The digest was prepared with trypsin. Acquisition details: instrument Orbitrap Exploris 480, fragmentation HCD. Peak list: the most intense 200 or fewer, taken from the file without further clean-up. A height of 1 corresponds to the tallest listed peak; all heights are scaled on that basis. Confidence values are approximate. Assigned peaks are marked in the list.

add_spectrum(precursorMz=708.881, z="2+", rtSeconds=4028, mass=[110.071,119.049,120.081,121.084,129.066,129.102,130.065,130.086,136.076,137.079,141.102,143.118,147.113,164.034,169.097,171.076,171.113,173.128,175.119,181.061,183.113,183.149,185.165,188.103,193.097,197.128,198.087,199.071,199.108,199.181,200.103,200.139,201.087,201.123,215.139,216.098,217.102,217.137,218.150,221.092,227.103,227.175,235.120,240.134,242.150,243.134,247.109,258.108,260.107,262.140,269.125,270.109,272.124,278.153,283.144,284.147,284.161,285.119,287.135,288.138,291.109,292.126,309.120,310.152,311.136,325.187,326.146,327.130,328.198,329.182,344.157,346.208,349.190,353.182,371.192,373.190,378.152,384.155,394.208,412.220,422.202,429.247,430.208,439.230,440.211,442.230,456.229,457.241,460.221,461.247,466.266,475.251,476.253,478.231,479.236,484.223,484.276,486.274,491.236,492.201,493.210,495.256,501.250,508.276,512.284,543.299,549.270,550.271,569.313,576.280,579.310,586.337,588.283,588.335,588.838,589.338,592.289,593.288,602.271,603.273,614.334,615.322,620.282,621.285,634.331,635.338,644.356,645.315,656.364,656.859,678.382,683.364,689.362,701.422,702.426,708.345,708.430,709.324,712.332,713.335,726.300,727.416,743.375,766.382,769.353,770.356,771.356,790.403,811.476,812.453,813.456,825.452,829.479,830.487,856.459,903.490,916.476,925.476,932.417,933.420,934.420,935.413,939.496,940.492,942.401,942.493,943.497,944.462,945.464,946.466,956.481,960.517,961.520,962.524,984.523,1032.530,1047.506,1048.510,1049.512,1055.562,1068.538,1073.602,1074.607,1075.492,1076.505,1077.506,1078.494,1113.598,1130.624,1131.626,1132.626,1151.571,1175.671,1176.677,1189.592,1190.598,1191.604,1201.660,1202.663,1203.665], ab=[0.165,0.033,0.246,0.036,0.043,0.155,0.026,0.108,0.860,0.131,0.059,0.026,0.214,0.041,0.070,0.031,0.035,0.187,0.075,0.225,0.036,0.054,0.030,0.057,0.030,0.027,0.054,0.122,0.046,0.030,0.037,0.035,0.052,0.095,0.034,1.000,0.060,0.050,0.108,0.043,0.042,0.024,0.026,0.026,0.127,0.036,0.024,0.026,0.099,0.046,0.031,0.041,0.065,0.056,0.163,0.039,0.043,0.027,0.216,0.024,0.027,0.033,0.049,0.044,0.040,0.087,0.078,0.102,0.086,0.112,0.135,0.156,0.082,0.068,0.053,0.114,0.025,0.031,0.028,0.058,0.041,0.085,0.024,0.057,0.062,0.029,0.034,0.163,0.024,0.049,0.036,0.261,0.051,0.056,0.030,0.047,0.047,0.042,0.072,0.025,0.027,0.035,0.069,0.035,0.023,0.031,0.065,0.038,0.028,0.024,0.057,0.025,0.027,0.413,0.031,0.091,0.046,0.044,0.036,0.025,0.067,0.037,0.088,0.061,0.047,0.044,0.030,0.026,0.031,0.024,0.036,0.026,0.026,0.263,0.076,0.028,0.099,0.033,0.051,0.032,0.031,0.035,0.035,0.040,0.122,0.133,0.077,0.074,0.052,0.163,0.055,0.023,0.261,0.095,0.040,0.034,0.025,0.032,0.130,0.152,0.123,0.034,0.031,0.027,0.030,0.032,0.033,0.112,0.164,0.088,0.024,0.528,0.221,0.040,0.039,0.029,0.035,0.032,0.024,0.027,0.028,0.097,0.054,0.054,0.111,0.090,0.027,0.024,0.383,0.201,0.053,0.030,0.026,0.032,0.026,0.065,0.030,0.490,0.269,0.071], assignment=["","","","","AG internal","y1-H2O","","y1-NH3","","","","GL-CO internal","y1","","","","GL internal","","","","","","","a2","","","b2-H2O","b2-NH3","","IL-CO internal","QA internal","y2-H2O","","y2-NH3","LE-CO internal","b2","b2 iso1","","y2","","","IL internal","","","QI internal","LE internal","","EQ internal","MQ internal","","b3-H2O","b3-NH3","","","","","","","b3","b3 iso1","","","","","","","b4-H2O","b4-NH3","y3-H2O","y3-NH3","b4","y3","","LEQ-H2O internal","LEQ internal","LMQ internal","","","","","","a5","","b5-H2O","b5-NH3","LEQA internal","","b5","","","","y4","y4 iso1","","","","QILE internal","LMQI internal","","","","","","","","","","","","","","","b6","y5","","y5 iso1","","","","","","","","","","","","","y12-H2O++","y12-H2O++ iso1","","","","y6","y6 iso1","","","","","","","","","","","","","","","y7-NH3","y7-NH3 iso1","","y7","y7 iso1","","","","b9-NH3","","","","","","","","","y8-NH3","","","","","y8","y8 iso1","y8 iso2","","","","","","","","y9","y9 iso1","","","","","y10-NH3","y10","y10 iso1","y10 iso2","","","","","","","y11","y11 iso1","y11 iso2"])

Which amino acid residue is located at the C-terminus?
Lysine, i.e. K.

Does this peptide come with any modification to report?
No, nothing to report.

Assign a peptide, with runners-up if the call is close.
{"SQAGLMQILEQAK": 0.99}
Another precursor seems to contribute: YFATHPINMIYGYAEAMK, charge 3, m/z 707.34; its peaks: y2 = 278.153, y3 = 349.190, y4 = 478.231, y5 = 549.270, b5 = 620.282, y6 = 712.332, y7 = 769.353, y8 = 932.417, b8 = 944.462